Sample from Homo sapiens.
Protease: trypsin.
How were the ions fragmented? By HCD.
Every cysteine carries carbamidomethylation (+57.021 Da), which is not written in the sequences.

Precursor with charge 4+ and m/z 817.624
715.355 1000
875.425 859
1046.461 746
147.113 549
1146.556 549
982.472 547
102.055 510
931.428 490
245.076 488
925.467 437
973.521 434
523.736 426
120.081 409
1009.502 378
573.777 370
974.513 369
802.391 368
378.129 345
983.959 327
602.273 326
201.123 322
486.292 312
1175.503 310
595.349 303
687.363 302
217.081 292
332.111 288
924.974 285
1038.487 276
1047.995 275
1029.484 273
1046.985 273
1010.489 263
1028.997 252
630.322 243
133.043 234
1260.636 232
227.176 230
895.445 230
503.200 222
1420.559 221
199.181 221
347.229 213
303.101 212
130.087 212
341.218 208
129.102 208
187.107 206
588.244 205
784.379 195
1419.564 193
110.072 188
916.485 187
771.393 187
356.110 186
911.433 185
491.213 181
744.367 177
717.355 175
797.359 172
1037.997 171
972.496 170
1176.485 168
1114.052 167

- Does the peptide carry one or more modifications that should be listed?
  None.

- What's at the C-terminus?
  The residue is lysine (K).

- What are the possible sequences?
  #1 CDARVLSEDEEDVDFDIIHNANDTFTVK (very high)

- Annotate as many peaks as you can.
  b6 at 715.355, y15^2+ at 875.425, b9 at 1046.461, y1 at 147.113, y10 at 1146.556, y17^2+ at 982.472, immonium E at 102.055, b8 at 931.428, internal-ED at 245.076, b9^2+ at 523.736, immonium F at 120.081, y9 at 1009.502, y10^2+ at 573.777, b7 at 802.391, internal-DFD at 378.129, b5 at 602.273, internal-LS at 201.123, b10 at 1175.503, y5 at 595.349, a6 at 687.363, internal-SE at 217.081, internal-SED at 332.111, y16^2+ at 924.974, y18-NH3^2+ at 1038.487, y18^2+ at 1046.985, y11^2+ at 630.322, a1 at 133.043, internal-II at 227.176, y8 at 895.445, b4 at 503.200, b12 M+1 at 1420.559, internal-II-CO at 199.181, y3 at 347.229, y1-NH3 at 130.087, y1-H2O at 129.102, b10^2+ at 588.244, b7-H2O at 784.379, b12 at 1419.564, immonium H at 110.072, internal-DFDI at 491.213, y13^2+ at 744.367, y18-H2O^2+ at 1037.997

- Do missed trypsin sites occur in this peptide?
  No cut occurred after R4, so the count is 1.

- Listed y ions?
  y1, y3, y5, y8, y9, y10, y11, y13, y15, y16, y17 and y18.

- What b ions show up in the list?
  b4, b5, b6, b7, b8, b9, b10 and b12.